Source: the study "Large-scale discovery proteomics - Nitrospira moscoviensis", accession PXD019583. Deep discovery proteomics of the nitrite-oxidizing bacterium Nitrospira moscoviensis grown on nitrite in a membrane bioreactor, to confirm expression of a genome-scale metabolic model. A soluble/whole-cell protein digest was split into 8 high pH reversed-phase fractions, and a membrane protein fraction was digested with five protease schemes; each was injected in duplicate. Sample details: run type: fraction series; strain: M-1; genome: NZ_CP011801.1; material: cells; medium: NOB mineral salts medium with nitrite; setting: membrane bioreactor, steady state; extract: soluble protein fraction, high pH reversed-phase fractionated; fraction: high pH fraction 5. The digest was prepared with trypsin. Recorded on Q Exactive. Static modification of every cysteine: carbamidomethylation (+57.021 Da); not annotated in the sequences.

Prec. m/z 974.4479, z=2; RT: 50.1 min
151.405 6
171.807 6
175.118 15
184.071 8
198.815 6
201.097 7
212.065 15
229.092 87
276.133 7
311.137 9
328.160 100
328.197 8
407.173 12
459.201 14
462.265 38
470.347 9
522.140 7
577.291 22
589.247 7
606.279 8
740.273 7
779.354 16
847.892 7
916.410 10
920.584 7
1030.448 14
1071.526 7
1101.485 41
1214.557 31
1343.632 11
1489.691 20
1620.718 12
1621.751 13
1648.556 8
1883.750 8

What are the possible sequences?
NNVMFQIANHSDDSTVR
Certainty: 99%

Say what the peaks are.
- 175.12: y1
- 201.10: a2
- 212.07: b2-NH3
- 229.09: b2
- 276.13: int FQ
- 311.14: b3-NH3
- 328.16: b3
- 407.17: int MFQ
- 459.20: b4
- 462.27: y4
- 577.29: y5
- 589.25: b5-NH3
- 779.35: y7
- 916.41: y8
- 1030.45: y9
- 1101.49: y10
- 1214.56: y11
- 1489.69: y13
- 1620.72: y14

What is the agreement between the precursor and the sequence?
Computed m/z 974.4525, giving -4.7 ppm error.

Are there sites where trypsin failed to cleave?
Count: 0.